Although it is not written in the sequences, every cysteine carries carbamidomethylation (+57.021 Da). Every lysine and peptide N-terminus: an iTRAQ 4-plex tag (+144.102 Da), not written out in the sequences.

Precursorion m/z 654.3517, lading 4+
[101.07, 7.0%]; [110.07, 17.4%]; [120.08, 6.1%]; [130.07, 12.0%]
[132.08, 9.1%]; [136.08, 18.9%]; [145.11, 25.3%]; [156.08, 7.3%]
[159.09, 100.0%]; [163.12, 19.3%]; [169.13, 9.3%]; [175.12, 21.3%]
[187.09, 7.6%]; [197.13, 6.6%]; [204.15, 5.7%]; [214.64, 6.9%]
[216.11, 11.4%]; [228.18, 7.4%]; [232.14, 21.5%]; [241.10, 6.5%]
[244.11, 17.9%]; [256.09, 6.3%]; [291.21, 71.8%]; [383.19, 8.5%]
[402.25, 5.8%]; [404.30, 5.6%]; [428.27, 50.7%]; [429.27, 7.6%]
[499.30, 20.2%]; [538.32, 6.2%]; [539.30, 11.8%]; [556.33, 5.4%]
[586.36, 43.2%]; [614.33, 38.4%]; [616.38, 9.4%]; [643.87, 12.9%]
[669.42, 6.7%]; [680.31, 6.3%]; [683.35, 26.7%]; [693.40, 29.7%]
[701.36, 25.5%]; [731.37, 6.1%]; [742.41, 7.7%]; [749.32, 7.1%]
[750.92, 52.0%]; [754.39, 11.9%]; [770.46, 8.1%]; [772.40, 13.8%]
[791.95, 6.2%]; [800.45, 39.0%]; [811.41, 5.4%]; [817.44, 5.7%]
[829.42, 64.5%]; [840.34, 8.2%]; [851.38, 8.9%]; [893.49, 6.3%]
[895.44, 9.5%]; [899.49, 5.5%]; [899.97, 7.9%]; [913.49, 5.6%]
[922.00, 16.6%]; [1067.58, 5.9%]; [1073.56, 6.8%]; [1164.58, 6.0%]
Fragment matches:
- 291.21: y1
- 214.64: y2++
- 556.33: y3
- 669.42: y4
- 770.46: y5
- 586.36: y7++
- 643.87: y8++
- 693.40: y9++
- 750.92: y10++
- 800.45: y11++
- 893.49: y12++
- 922.00: y13++
- 232.14: b1
- 499.30: b4
- 614.33: b5
- 701.36: b6
- 772.40: b7
- 829.42: b8
- 538.32: y3-H2O
- 539.30: y3-NH3
- 742.41: y10-NH3++
- 791.95: y11-NH3++
- 913.49: y13-NH3++
- 683.35: b6-H2O
- 754.39: b7-H2O
- 811.41: b8-H2O
- 204.15: a1
- 169.13: internal PV-CO
- 197.13: internal PV
- 216.11: internal GW-CO
- 244.11: internal GW
- 383.19: internal PVAD
- 402.25: internal KE
- 616.38: internal KETL
- 101.07: immonium Q
- 110.07: immonium H
- 159.09: immonium W
- 145.11: cleaved tag
Likeliest peptide: SPVADSAGWVDVDKETLQHK (0.99)
Monoisotopic mass: 2613.3764 Da
Precursor mass error: +0.5 ppm
Intensity explained: 75%
Bond coverage: 16 of 19
Protein match: Sulfide:quinone oxidoreductase, mitochondrial (Sqor, Q9R112)
Taxon: Mus musculus
Precursor neutral mass: 2613.378 Da
Order taken from the database: P2-A4, K14-E15

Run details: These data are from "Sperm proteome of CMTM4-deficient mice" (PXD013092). Source organism: Mus musculus. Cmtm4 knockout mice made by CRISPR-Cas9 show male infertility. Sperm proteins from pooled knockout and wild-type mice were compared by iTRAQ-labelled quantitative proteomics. Sample details: material: sperm; itraq mix: Cmtm4 knockout and wild type. The proteins had been digested by trypsin. Instrument = Q Exactive.